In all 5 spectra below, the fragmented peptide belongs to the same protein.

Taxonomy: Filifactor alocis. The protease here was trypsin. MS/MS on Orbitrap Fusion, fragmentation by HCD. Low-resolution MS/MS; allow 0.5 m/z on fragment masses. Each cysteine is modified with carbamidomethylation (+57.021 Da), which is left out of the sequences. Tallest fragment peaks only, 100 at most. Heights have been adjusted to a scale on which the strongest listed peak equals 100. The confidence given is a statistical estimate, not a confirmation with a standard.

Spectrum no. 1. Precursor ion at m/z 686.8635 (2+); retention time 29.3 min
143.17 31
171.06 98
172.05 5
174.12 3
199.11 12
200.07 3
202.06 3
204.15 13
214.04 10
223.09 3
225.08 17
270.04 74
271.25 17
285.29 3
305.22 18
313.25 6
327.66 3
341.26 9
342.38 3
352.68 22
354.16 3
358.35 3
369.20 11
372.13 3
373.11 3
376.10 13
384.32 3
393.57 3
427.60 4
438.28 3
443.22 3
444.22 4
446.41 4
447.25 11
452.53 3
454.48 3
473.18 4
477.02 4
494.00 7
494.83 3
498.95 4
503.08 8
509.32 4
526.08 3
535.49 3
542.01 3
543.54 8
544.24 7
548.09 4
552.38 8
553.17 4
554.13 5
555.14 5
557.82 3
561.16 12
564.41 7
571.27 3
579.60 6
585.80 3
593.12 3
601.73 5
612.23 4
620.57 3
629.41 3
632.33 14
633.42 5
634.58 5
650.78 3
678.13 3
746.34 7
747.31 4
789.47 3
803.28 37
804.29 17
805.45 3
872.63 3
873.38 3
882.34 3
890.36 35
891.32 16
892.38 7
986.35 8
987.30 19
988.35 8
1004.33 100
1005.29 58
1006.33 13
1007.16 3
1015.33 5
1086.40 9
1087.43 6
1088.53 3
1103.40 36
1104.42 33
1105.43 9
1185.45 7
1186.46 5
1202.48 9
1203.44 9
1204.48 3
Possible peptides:
1) AVVVNSGNANAATGK, very strong, 99%
Ions assigned: 1004.33 [y11] | 171.06 [b2] | 270.04 [b3] | 1005.29 [y11 13C] | 803.28 [y9] | 1103.40 [y12] | 890.36 [y10] | 143.17 [a2] | 987.30 [y11-NH3] | 305.22 [y3] | 804.29 [y9 13C] | 891.32 [y10 13C] | 632.33 [y7] | 376.10 [y4] | 204.15 [y2] | 561.16 [y6] | 369.20 [b4] | 447.25 [y5] | 341.26 [a4] | 1202.48 [y13] | 1203.44 [y13 13C] | 1086.40 [y12-NH3] | 988.35 [y11-NH3 13C] | 986.35 [y11-H2O] | 746.34 [y8] | 544.24 [y6-NH3] | 1087.43 [y12-NH3 13C] | 633.42 [y7 13C] | 747.31 [y8 13C] | 873.38 [y10-NH3]

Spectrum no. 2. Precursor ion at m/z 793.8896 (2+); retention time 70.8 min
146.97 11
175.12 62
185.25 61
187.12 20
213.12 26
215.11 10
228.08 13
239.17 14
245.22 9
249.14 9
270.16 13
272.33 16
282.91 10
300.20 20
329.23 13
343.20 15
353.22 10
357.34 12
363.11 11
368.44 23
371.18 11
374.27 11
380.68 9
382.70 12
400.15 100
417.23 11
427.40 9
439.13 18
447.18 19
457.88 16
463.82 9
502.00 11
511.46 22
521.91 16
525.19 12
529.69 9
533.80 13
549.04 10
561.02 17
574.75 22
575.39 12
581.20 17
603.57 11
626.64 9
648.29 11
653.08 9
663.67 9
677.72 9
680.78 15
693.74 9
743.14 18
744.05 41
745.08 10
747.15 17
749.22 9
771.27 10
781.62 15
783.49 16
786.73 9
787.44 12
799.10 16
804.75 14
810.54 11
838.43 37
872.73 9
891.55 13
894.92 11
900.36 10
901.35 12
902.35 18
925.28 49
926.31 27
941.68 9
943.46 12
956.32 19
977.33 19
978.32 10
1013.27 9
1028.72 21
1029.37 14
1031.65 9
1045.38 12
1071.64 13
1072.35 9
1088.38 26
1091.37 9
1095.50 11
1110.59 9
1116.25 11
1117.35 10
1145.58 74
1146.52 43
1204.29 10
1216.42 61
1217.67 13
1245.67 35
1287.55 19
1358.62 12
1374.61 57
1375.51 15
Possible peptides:
1) VISAAGYSGAEFATDK, very strong, 99%
Ions assigned: 1145.58 [y11] | 185.25 [a2] | 1216.42 [y12] | 1374.61 [y14] | 925.28 [y9] | 1146.52 [y11 13C] | 838.43 [y8] | 926.31 [y9 13C] | 213.12 [b2] | 1088.38 [y10] | 300.20 [b3] | 1287.55 [y13] | 581.20 [y5] | 1375.51 [y14 13C] | 343.20 [a4] | 146.97 [y1] | 371.18 [b4] | 363.11 [y3] | 353.22 [b4-H2O] | 749.22 [b8]

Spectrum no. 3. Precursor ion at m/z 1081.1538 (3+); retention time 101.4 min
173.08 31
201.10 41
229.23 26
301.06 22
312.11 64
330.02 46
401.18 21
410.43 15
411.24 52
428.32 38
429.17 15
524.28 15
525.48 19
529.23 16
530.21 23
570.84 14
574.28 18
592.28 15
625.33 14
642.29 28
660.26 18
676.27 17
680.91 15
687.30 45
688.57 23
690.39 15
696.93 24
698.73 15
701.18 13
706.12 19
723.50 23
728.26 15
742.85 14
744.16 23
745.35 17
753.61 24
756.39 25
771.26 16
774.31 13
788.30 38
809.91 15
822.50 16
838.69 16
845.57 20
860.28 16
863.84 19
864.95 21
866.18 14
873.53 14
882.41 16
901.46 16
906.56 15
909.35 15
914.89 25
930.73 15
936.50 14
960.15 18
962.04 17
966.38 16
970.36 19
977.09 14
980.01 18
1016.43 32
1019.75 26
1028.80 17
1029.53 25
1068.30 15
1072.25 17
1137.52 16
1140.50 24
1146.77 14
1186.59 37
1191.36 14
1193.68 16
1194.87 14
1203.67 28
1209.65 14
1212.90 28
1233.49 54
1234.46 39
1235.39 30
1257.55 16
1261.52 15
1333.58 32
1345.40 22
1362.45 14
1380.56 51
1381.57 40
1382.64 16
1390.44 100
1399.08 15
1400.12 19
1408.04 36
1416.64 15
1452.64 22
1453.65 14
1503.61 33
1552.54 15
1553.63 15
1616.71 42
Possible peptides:
1) DITVYLDFHDGNNNATAFGCDLTYDYVK, very strong, 99%
Ions assigned: 1390.44 [b12] | 312.11 [b3-H2O] | 1233.49 [y10] | 1380.56 [y11] | 330.02 [b3] | 687.30 [y5] | 201.10 [a2] | 1381.57 [y11 13C] | 1234.46 [y10 13C] | 788.30 [y6] | 1408.04 [b25-H2O++] | 1016.43 [y8] | 401.18 [a4] | 845.57 [b15++] | 574.28 [b5-H2O] | 901.46 [y7] | 771.26 [y6-NH3] | 1553.63 [y13 13C] | 524.28 [y4] | 1552.54 [y13] | 809.91 [b14++] | 592.28 [b5]

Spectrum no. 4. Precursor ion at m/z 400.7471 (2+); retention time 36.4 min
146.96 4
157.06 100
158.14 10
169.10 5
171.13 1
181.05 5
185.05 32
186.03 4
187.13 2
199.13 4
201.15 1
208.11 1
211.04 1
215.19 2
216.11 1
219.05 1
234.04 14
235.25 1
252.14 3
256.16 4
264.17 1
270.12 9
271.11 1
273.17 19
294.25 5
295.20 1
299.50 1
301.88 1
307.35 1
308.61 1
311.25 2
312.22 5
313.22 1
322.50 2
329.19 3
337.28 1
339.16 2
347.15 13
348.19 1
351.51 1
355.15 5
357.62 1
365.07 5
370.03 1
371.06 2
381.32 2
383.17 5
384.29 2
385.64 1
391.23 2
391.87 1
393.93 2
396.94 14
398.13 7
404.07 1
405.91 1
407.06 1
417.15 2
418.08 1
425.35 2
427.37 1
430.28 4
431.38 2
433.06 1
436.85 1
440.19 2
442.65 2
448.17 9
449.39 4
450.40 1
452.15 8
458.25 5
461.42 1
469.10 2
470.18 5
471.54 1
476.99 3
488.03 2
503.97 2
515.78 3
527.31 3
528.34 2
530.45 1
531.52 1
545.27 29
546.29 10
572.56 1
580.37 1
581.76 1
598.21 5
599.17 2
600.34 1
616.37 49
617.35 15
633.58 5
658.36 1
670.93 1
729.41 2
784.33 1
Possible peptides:
1) AIAPTLSK, very strong, 99%
Ions assigned: 157.06 [a2] | 616.37 [y6] | 185.05 [b2] | 545.27 [y5] | 273.17 [y5++] | 617.35 [y6 13C] | 234.04 [y2] | 347.15 [y3] | 546.29 [y5 13C] | 448.17 [y4] | 598.21 [y6-H2O] | 430.28 [y4-H2O] | 146.96 [y1] | 256.16 [b3] | 527.31 [y5-H2O] | 329.19 [y3-H2O] | 599.17 [y6-H2O 13C]

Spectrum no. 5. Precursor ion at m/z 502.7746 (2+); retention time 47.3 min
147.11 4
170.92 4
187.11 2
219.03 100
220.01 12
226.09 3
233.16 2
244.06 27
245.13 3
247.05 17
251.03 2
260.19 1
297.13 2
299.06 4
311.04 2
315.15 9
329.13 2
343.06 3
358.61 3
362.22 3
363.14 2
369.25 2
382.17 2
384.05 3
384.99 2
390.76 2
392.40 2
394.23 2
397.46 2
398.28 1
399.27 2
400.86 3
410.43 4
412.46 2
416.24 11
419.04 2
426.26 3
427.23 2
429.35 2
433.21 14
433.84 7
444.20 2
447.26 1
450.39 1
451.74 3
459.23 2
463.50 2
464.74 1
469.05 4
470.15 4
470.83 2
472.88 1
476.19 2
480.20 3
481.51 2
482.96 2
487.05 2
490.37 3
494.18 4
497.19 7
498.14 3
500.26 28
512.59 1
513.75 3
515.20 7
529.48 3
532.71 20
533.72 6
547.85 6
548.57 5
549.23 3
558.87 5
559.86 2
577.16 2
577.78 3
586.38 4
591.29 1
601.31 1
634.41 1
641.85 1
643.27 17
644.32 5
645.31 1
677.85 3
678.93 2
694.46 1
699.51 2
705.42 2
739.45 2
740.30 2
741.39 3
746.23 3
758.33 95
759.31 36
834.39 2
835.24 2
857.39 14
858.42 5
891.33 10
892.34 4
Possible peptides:
1) FVDGGITAPK, very strong, 99%
Ions assigned: 219.03 [a2] | 758.33 [y8] | 759.31 [y8 13C] | 244.06 [y2] | 247.05 [b2] | 643.27 [y7] | 857.39 [y9] | 416.24 [y4] | 315.15 [y3] | 644.32 [y7 13C] | 586.38 [y6] | 147.11 [y1] | 226.09 [y2-H2O] | 362.22 [b3] | 740.30 [y8-H2O]

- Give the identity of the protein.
  Arginine biosynthesis bifunctional protein ArgJ (argJ, D6GTX8).

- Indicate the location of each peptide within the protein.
  FVDGGITAPK (7-16), AVVVNSGNANAATGK (76-90), AIAPTLSK (137-144), VISAAGYSGAEFATDK (323-338), DITVYLDFHDGNNNATAFGCDLTYDYVK (374-401).

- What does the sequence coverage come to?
  Residue count: 77 covered of 408 total (19%).